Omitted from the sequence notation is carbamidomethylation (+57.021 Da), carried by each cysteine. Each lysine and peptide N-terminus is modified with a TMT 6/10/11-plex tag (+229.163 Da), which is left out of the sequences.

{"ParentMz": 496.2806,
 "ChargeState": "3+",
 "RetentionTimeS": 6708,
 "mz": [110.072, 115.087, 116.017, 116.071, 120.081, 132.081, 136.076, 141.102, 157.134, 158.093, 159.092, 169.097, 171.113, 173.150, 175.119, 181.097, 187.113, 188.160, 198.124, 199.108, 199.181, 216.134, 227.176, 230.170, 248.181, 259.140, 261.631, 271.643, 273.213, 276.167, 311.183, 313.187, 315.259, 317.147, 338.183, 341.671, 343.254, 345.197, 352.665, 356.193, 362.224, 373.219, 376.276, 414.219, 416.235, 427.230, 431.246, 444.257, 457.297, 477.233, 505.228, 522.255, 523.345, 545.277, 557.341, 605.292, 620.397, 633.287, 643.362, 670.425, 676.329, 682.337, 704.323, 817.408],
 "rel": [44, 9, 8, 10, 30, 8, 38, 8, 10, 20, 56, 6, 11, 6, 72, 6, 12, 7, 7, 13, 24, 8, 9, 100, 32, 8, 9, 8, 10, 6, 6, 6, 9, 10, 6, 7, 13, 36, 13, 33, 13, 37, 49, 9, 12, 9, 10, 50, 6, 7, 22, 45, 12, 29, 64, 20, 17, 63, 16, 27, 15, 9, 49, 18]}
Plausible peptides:
#1 DCQALILAPTR - very high
Modifications: only the fixed ones; Formula: C61[13C]4H112N17[15N]O19S; Bonds covered: 10 of 10; Protein match: RNA helicase (EMIHUDRAFT_413872, R1C896); Position in protein: 92-102; Species: Emiliania huxleyi; Measured neutral mass: 1485.820 Da; Order taken from the database: none
Marked peaks: internal-AP-28 = 141.102; y1-17 = 158.093; internal-AP = 169.097; internal-PT-28 = 171.113; y1 = 175.119; internal-PT-18 = 181.097; y3^2 = 187.113; internal-PT = 199.108; internal-LI-28 = 199.181; internal-LI = 227.176; whole tag = 230.170; y2-17 = 259.140; y2 = 276.167; internal-QAL = 313.187; b1 = 345.197; y3-17 = 356.193; y3 = 373.219; y4-17 = 427.230; y4 = 444.257; a2 = 477.233; b2 = 505.228; y5 = 557.341; a3 = 605.292; b3 = 633.287; y6 = 670.425; a4 = 676.329; b4 = 704.323; b5 = 817.408

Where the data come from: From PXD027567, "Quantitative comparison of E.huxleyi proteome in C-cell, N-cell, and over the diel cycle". The sample was obtained from Emiliania huxleyi. Peptides were produced with trypsin as the protease. Instrument and fragmentation method: Q Exactive HF, HCD.